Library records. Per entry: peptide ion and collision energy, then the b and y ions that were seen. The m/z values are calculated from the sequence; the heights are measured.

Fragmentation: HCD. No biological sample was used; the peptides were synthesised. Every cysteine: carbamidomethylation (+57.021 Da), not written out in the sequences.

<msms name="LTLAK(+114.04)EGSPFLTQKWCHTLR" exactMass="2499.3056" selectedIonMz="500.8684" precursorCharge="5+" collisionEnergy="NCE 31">
<mass>175.119 215.139 263.658 288.203 343.674 389.251 399.260 410.545 436.713 497.263 500.761 526.310 529.614 558.624 564.790 577.631 615.314 671.856 686.340 701.358 725.037 745.390 793.917 837.433 865.943 872.420 930.465 1000.515 1128.573 1229.621</mass>
<RelativeIntensity>0.15 0.48 0.03 0.07 0.02 0.17 0.03 0.05 0.04 0.03 0.27 0.20 0.56 0.06 0.16 0.02 1.00 0.79 0.27 0.08 0.04 0.47 0.39 0.04 0.14 0.46 0.19 0.22 0.05 0.07</RelativeIntensity>
<label>"y1" "b2" "y4^2" "y2" "y5^2" "y3" "b4" "y9^3" "y6^2" "y11^3" "y7^2" "y4" "y12^3" "y13^3" "y8^2" "y14^3" "y9^2" "y10^2" "y5" "y16^3" "y17^3" "y11^2" "y12^2" "y13^2" "y14^2" "y6" "y15^2" "y7" "y8" "y9"</label>
</msms>

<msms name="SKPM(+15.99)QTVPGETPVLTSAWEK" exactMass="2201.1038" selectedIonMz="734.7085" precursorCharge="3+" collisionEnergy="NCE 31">
<mass>147.113 157.097 216.134 276.155 313.187 345.168 462.235 515.782 533.272 536.261 566.306 586.784 588.281 620.304 659.338 689.329 707.864 721.352 757.398 788.397 834.436 885.450 933.504 942.471 945.469 1028.506 1030.557 1071.514 1131.604 1172.562 1260.647 1317.668 1414.721</mass>
<RelativeIntensity>0.18 0.03 0.15 0.11 0.18 0.06 0.21 0.51 0.12 0.03 0.07 0.05 0.05 0.27 0.05 0.13 0.19 0.59 0.02 0.75 0.85 0.05 0.33 0.10 0.08 0.07 1.00 0.16 0.14 0.21 0.02 0.05 0.05</RelativeIntensity>
<label>"y1" "b3^2" "b2" "y2" "b3" "b6^2" "y3" "y9^2" "y4" "b10^2" "y10^2" "b11^2" "b5" "y5" "y12^2" "b6" "y13^2" "y6" "y14^2" "b7" "y7" "b8" "y8" "b9" "y17^2" "b19^2" "y9" "b10" "y10" "b11" "y11" "y12" "y13"</label>
</msms>

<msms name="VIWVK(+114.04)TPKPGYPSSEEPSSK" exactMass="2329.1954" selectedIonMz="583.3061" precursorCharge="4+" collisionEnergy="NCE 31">
<mass>147.113 209.618 213.160 234.145 321.177 382.177 399.239 418.230 474.219 498.307 547.272 552.303 611.639 632.788 644.662 676.315 692.393 696.836 706.688 740.445 744.383 745.362 763.347 795.886 850.379 916.955 947.432 966.489 1264.569</mass>
<RelativeIntensity>0.20 0.09 0.63 0.12 0.10 0.04 0.39 1.00 0.69 0.12 0.36 0.04 0.04 0.07 0.07 0.36 0.13 0.05 0.22 0.07 0.05 0.21 0.79 0.15 0.56 0.28 0.27 0.09 0.06</RelativeIntensity>
<label>"y1" "y4^2" "b2" "y2" "y3" "y7^2" "b3" "y4" "y9^2" "b4" "y5" "b14^3" "y16^3" "y12^2" "y17^3" "y6" "b11^2" "y13^2" "y18^3" "b5" "y19^3" "y14^2" "y7" "y15^2" "y8" "y16^2" "y9" "y17^2" "y12"</label>
</msms>

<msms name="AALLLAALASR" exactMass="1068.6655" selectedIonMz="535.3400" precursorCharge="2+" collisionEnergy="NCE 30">
<mass>143.081 175.119 256.166 262.151 333.188 369.250 446.272 464.303 482.334 517.309 553.371 588.346 624.408 701.430 814.515 927.599</mass>
<RelativeIntensity>0.08 0.04 0.70 0.08 0.14 0.36 0.19 0.02 0.10 0.41 0.06 1.00 0.04 0.95 0.37 0.07</RelativeIntensity>
<label>"b2" "y1" "b3" "y2" "y3" "b4" "y4" "y9^2" "b5" "y5" "b6" "y6" "b7" "y7" "y8" "y9"</label>
</msms>

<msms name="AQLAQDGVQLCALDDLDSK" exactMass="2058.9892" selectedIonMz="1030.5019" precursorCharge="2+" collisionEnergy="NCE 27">
<mass>147.113 200.103 234.145 313.187 349.172 384.224 462.256 512.283 577.283 627.310 639.306 684.331 692.310 783.400 805.394 838.893 874.412 876.431 911.458 930.954 1024.542 1036.462 1149.546 1184.573 1255.610 1277.604 1368.694 1376.673 1433.694 1483.721 1548.721 1598.748 1676.780 1747.817 1826.859 1860.901</mass>
<RelativeIntensity>0.05 1.00 0.30 0.91 0.29 0.43 0.19 0.16 0.31 0.21 0.02 0.08 0.45 0.31 0.27 0.11 0.14 0.41 0.14 0.15 0.17 0.73 0.65 0.08 0.04 0.81 0.03 0.15 0.50 0.03 0.47 0.02 0.19 0.19 0.02 0.05</RelativeIntensity>
<label>"y1" "b2" "y2" "b3" "y3" "b4" "y4" "b5" "y5" "b6" "y11^2" "b7" "y6" "b8" "y7" "y15^2" "y16^2" "y8" "b9" "y17^2" "b10" "y9" "y10" "b11" "b12" "y11" "b13" "y12" "y13" "b14" "y14" "b15" "y15" "y16" "b17" "y17"</label>
</msms>

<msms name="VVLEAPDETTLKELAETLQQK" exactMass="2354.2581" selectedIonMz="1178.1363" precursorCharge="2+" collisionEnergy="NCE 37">
<mass>147.113 199.144 275.171 312.228 403.230 441.271 512.308 516.314 617.362 746.404 816.446 817.441 922.486 930.525 958.005 1059.568 1187.663 1300.747 1502.842 1843.965</mass>
<RelativeIntensity>0.09 1.00 0.17 0.30 0.13 0.23 0.06 0.10 0.16 0.11 0.05 0.15 0.08 0.16 0.03 0.14 0.15 0.05 0.03 0.10</RelativeIntensity>
<label>"y1" "b2" "y2" "b3" "y3" "b4" "b5" "y4" "y5" "y6" "y14^2" "y7" "y16^2" "y8" "y17^2" "y9" "y10" "y11" "y13" "y16"</label>
</msms>

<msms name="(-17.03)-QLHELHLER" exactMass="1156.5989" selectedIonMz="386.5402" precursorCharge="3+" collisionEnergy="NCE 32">
<mass>175.119 209.126 225.123 277.656 304.162 362.182 371.188 398.719 417.246 467.249 491.225 554.305 604.309 667.389 741.368 796.431</mass>
<RelativeIntensity>0.36 0.03 0.04 0.55 0.39 0.52 0.09 0.11 1.00 0.25 0.36 0.25 0.12 0.16 0.04 0.15</RelativeIntensity>
<label>"y1" "y3^2" "b2" "y4^2" "y2" "b3" "b6^2" "y6^2" "y3" "y7^2" "b4" "y4" "b5" "y5" "b6" "y6"</label>
</msms>

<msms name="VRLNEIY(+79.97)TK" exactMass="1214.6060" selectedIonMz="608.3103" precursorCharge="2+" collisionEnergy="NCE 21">
<mass>147.113 248.160 256.177 491.190 604.274 612.346 725.430 847.360 960.444 968.460 1069.508</mass>
<RelativeIntensity>0.52 0.59 0.41 0.68 0.57 0.58 1.00 0.23 0.61 0.78 0.68</RelativeIntensity>
<label>"y1" "y2" "b2" "y3" "y4" "b5" "b6" "y6" "y7" "b7" "b8"</label>
</msms>

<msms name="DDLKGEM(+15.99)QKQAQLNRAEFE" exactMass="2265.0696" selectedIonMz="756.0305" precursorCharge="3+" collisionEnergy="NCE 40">
<mass>148.060 231.061 295.129 344.145 529.262 651.310 658.304 667.347 765.353 869.415 878.437 1006.495 1077.532 1189.552 1205.591 1333.686</mass>
<RelativeIntensity>0.36 0.52 0.28 0.06 0.14 0.23 0.18 0.10 0.48 0.07 0.69 0.51 1.00 0.15 0.52 0.11</RelativeIntensity>
<label>"y1" "b2" "y2" "b3" "b5" "y5" "b6" "y11^2" "y6" "y14^2" "y7" "y8" "y9" "b10" "y10" "y11"</label>
</msms>

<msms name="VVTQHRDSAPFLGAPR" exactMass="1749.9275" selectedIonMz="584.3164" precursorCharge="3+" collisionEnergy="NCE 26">
<mass>175.119 199.144 272.172 300.192 343.209 379.221 400.230 418.722 462.238 497.757 513.314 546.283 593.820 619.817 660.383 662.349 676.359 704.870 726.379 757.436 776.903 826.437 828.473 915.505 994.506 1030.532</mass>
<RelativeIntensity>0.01 0.16 0.01 0.01 0.02 0.32 0.29 0.05 0.07 0.20 0.19 0.05 0.07 0.10 0.10 0.17 0.09 0.02 0.12 0.27 1.00 0.12 0.02 0.04 0.20 0.01</RelativeIntensity>
<label>"y1" "b2" "y2" "b3" "y3" "y7^2" "y4" "b7^2" "b8^2" "b9^2" "y5" "b10^2" "y11^2" "b11^2" "y6" "y12^2" "b12^2" "b13^2" "y13^2" "y7" "y14^2" "y15^2" "y8" "y9" "b9" "y10"</label>
</msms>

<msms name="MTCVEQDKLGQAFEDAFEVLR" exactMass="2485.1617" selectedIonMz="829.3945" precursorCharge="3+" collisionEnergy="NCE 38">
<mass>175.119 233.095 288.203 387.271 393.126 492.194 516.314 621.237 663.382 734.420 811.930 849.446 864.323 869.444 978.489 1105.502 1125.557 1127.544 1162.523 1196.595 1324.653 1381.675 1494.759 1622.854 1737.881</mass>
<RelativeIntensity>0.49 0.21 0.17 0.37 0.22 0.04 0.23 0.02 0.30 1.00 0.04 0.53 0.02 0.02 0.47 0.02 0.43 0.05 0.02 0.42 0.08 0.52 0.20 0.04 0.03</RelativeIntensity>
<label>"y1" "b2" "y2" "y3" "b3" "b4" "y4" "b5" "y5" "y6" "y14^2" "y7" "b7" "y15^2" "y8" "b9" "y9" "y19^2" "b10" "y10" "y11" "y12" "y13" "y14" "y15"</label>
</msms>